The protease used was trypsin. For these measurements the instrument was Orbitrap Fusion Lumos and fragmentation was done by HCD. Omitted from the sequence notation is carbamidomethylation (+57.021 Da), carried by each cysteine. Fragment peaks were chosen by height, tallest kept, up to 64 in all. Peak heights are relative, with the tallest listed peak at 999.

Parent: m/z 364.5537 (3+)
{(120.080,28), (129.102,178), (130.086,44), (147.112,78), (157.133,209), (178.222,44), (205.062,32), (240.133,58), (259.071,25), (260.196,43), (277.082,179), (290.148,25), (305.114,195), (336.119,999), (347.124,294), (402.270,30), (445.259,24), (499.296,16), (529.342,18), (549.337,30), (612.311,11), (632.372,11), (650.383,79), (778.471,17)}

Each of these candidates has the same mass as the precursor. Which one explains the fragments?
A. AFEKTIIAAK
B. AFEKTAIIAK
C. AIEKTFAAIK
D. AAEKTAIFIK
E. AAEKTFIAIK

C, which is AIEKTFAAIK.

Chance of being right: 0.99
Peaks accounted for:
m/z 120.080: immonium F
m/z 129.102: y1-H2O
m/z 130.086: y1-NH3
m/z 147.112: y1
m/z 157.133: a2
m/z 260.196: y2
m/z 290.148: internal-FAA
m/z 402.270: y4
m/z 445.259: y8-H2O(2+)
m/z 549.337: y5
m/z 632.372: y6-H2O
m/z 650.383: y6
m/z 778.471: y7